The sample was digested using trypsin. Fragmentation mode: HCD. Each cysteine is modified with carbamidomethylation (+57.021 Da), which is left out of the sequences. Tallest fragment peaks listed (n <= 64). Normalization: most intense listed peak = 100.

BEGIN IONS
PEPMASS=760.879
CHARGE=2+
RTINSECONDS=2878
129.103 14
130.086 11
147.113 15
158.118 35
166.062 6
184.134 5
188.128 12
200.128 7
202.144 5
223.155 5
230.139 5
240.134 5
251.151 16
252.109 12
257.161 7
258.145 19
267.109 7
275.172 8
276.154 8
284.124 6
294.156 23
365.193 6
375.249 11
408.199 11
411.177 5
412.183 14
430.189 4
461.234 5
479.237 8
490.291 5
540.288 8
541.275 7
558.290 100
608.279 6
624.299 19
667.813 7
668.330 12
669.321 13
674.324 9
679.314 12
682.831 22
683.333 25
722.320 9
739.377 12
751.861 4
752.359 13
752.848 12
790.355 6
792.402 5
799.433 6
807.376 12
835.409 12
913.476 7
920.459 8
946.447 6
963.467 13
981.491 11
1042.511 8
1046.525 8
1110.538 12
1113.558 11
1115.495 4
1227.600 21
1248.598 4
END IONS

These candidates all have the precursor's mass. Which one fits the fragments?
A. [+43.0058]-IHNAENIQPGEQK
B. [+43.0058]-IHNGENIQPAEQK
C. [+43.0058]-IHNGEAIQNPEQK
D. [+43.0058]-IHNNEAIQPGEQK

A fits best. The b and y ion matches total 17 for A, 7 for B, 7 for C and 13 for D.

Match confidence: 0.99
Peak annotations: 129.103 (a1); 130.086 (y1-17); 147.113 (y1); 252.109 (internal-HN); 257.161 (y2-18); 258.145 (y2-17); 275.172 (y2); 284.124 (internal-PGE); 294.156 (b2); 408.199 (b3); 412.183 (internal-QPGE); 461.234 (y4); 479.237 (b4); 558.290 (y5); 608.279 (b5); 669.321 (y6-17); 674.324 (y12-17(2+)); 679.314 (b12-17(2+)); 682.831 (y12(2+)); 683.333 (y12(2+) 13C); 722.320 (b6); 752.359 (precursor-17(2+)); 799.433 (y7); 835.409 (b7); 913.476 (y8); 946.447 (b8-17); 963.467 (b8); 1042.511 (y9); 1113.558 (y10); 1227.600 (y11)